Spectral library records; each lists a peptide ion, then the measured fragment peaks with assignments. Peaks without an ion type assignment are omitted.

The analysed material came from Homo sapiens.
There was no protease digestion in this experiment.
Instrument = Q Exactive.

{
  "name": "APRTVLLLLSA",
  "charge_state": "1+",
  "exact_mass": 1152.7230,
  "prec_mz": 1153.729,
  "Mz": [325.198, 426.248, 508.288, 525.314, 621.371, 638.399, 723.485, 734.455, 751.483, 829.528, 836.567, 847.542, 864.567, 949.655, 960.628, 968.614, 977.649, 985.638, 1036.683, 1046.673, 1047.661, 1064.679, 1082.691, 1135.720],
  "rel_int": [7, 4, 3, 3, 9, 5, 2, 20, 9, 3, 2, 19, 10, 4, 15, 2, 19, 61, 2, 2, 4, 23, 52, 100],
  "label": ["b3", "b4", "b5-NH3", "b5", "b6-NH3", "b6", "a7", "b7-NH3", "b7", "y8", "a8", "b8-NH3", "b8", "a9", "b9-NH3", "y9-NH3", "b9", "y9", "a10", "b10-H2O", "b10-NH3", "b10", "y10", "precursor-H2O"]
}
P(correct): 0.99

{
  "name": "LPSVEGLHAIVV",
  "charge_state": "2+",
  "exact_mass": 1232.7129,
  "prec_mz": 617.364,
  "Mz": [157.097, 183.149, 185.092, 185.165, 211.144, 213.160, 217.154, 280.166, 298.176, 413.202, 538.338, 696.391, 805.460, 819.473, 833.451, 837.481, 886.473, 904.488, 936.545, 989.580, 1017.577, 1023.582, 1088.645, 1116.646, 1120.626],
  "rel_int": [3, 6, 3, 1, 5, 2, 6, 1, 2, 2, 2, 2, 4, 2, 38, 3, 4, 100, 3, 15, 26, 10, 2, 5, 13],
  "label": ["int PS-CO", "a2", "int PS", "int IV-CO", "b2", "int IV", "y2", "b3-H2O", "b3", "int PSVE", "y5", "b7", "a8", "y8-H2O", "b8", "y8", "b9-H2O", "b9", "y9", "a10", "b10", "y10", "a11", "b11", "y11"]
}
P(correct): 0.99